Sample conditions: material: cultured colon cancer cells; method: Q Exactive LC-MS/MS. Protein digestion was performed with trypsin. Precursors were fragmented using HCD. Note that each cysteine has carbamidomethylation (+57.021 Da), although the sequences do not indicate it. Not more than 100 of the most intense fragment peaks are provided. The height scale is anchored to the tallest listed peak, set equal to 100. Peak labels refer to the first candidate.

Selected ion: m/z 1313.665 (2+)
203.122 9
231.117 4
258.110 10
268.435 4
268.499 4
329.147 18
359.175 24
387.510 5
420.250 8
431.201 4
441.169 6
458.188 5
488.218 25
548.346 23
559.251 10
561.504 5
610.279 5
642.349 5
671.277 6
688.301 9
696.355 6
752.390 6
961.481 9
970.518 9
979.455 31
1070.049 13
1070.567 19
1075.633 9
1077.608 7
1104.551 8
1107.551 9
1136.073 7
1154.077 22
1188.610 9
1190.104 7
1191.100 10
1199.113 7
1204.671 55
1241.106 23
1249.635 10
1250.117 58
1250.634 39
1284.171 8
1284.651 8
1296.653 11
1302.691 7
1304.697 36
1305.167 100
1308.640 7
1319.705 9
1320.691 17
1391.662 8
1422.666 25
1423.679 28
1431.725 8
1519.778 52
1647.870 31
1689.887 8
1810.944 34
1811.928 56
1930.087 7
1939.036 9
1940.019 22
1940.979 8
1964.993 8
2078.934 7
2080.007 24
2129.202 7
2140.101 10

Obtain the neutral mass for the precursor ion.
M = (m/z − 1.00728) × 2 = 2625.315 Da.

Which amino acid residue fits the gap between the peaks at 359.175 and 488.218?
The residue mass of glutamate (E) is 129.043, which matches the gap of 129.043.

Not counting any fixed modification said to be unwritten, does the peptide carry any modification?
Negative.

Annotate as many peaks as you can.
y4 (420.25), y5 (548.35), y9 (1075.63), y10 (1204.67), y11 (1319.71), y13 (1519.78), y14 (1647.87), y15 (1810.94), y16 (1939.04), y18^2+ (1070.05), b2 (231.12), b3 (359.18), b4 (488.22), b5 (559.25), b6 (688.30), b8 (979.46), b9 (1107.55), b12 (1422.67), y12-NH3 (1431.73), y20-NH3^2+ (1190.10), b6-NH3 (671.28), a2 (203.12), precursor-NH3^2+ (1305.17), internal QE (258.11), internal QEA (329.15), internal QEAE (458.19), b12 13C (1423.68)

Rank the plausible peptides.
{"MVQEAEKYKAEDEKQRDKVSSK": "very strong, 99%"}

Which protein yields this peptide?
Heat shock cognate 71 kDa protein (HSPA8, P11142), residues 518 to 539.

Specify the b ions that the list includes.
b2, b3, b4, b5, b6, b8, b9 and b12.

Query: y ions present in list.
y4, y5, y9, y10, y11, y13, y14, y15, y16 and y18.

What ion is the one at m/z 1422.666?
The ion observed at m/z 1422.666 is b12. It represents the first 12 residues (MVQEAEKYKAED), charge 1+.